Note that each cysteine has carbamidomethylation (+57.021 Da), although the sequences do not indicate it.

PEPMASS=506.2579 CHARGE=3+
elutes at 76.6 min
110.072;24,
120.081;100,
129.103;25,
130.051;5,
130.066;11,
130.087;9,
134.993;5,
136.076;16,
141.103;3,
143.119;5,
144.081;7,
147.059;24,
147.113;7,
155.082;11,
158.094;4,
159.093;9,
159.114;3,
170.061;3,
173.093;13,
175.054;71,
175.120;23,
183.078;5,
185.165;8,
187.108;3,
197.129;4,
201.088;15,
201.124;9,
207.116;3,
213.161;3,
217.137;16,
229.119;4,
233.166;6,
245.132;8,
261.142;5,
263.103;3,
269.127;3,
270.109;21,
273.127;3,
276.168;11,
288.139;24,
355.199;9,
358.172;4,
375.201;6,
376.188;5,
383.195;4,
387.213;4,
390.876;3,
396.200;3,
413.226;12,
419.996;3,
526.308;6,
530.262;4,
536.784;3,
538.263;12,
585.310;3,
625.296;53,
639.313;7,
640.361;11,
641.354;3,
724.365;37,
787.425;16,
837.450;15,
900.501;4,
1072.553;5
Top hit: EAFPGDIFNLHSR(me)
Reliability: medium, 70%
Also possible: EAFPGDIFNIHSR(me) (very low, 5%)
The I/L forms fit the peaks equally well.
Observed mass: 1515.752 Da
Labelled peaks (best match):
110.072;24 imm(H),
120.081;100 imm(F),
129.103;25 none,
130.051;5 none,
130.066;11 none,
130.087;9 none,
134.993;5 none,
136.076;16 none,
141.103;3 none,
143.119;5 none,
144.081;7 none,
147.059;24 none,
147.113;7 none,
155.082;11 none,
158.094;4 none,
159.093;9 none,
159.114;3 none,
170.061;3 none,
173.093;13 a2,
175.054;71 none,
175.120;23 none,
183.078;5 b2-H2O,
185.165;8 none,
187.108;3 none,
197.129;4 none,
201.088;15 b2,
201.124;9 none,
207.116;3 y3++,
213.161;3 none,
217.137;16 none,
229.119;4 none,
233.166;6 none,
245.132;8 none,
261.142;5 none,
263.103;3 none,
269.127;3 none,
270.109;21 internal PGD,
273.127;3 none,
276.168;11 y2,
288.139;24 none,
355.199;9 none,
358.172;4 none,
375.201;6 internal IFN,
376.188;5 internal DIF,
383.195;4 internal PGDI,
387.213;4 none,
390.876;3 none,
396.200;3 y3-NH3,
413.226;12 y3,
419.996;3 none,
526.308;6 y4,
530.262;4 internal PGDIF,
536.784;3 y9++,
538.263;12 none,
585.310;3 y10++,
625.296;53 none,
639.313;7 none,
640.361;11 y5,
641.354;3 none,
724.365;37 none,
787.425;16 y6,
837.450;15 none,
900.501;4 y7,
1072.553;5 y9

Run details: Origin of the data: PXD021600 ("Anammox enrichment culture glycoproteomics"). Species listed for the study: Candidatus Kuenenia stuttgartensis and Candidatus Brocadia sapporoensis. Conditions of this sample: material: enrichment culture biomass. Digestion enzyme: trypsin. Instrument used: Q Exactive. Fragmentation used: HCD.